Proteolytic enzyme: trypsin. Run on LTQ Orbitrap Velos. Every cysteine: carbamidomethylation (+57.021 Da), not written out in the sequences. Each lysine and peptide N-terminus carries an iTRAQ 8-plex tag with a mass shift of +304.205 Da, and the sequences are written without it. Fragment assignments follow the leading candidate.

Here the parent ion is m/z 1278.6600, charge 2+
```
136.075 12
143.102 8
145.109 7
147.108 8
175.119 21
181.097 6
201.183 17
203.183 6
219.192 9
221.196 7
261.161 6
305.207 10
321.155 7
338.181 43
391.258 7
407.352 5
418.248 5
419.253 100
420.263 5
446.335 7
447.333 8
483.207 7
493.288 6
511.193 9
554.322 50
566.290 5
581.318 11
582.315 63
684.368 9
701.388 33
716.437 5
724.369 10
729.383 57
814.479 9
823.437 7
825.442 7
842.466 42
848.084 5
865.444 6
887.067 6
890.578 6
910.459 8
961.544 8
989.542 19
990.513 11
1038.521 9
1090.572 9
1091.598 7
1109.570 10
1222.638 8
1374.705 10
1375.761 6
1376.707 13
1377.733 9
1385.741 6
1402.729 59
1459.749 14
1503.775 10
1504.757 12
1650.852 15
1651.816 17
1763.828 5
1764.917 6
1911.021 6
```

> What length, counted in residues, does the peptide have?
20 residues in total.

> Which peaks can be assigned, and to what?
{"136.075": "Imm-Y", "175.119": "y1", "261.161": "int FL", "321.155": "y2-NH3", "338.181": "y2", "391.258": "a1", "419.253": "b1", "554.322": "a2", "566.290": "y4", "582.315": "b2", "701.388": "a3", "724.369": "y6", "729.383": "b3", "814.479": "a4", "823.437": "y7", "825.442": "b4-NH3", "842.466": "b4", "910.459": "y8", "961.544": "a5", "989.542": "b5", "1038.521": "y10", "1090.572": "b6", "1109.570": "y11", "1222.638": "y12", "1402.729": "y14-CH4SO", "1503.775": "y15-CH4SO", "1650.852": "y16-CH4SO"}

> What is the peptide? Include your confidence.
NYFLFTPM[Oxidation]LAGASVGTVEYR (99%)